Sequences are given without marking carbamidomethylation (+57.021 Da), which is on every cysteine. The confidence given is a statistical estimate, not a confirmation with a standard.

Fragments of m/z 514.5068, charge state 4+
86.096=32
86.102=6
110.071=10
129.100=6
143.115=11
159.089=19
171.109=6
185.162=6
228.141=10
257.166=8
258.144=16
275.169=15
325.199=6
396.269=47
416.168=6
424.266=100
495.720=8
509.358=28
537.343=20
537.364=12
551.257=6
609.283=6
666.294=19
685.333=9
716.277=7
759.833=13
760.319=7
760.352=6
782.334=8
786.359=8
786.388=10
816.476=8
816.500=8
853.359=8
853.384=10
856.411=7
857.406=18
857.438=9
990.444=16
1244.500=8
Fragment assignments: 86.096 (imm(L/I)) | 110.071 (imm(H)) | 159.089 (imm(W)) | 228.141 (b2) | 258.144 (y2-NH3) | 275.169 (y2) | 325.199 (b3) | 396.269 (a4) | 424.266 (b4) | 495.720 (y8++) | 509.358 (a5) | 537.343 (b5) | 609.283 (y10++) | 759.833 (y12++) | 782.334 (y6) | 853.359 (y7) | 857.406 (y14-NH3++) | 990.444 (y8)
What it could be:
#1 RAPVIWDNIHANDYDQK (secure, 99%)
PTMs: none; Calculated mass: 2053.9970 Da; Precursor error: +0.5 ppm; Bonds covered: 9 of 16; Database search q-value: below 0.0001; Protein: Protein O-GlcNAcase (OGA, O60502); Residues: 273-289; Species: Homo sapiens; Order not fixed by the main ion series: R1-A2, W6-D7, N8-I9, N12-D15, Q16-K17

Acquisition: Organism(s): Homo sapiens. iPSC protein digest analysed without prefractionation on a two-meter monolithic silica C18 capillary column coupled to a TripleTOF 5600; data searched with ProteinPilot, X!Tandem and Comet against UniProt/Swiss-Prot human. Recorded for this sample: strain: 414C2 induced pluripotent stem cell line; material: cells. The proteins had been digested by trypsin. The instrument was TripleTOF 5600.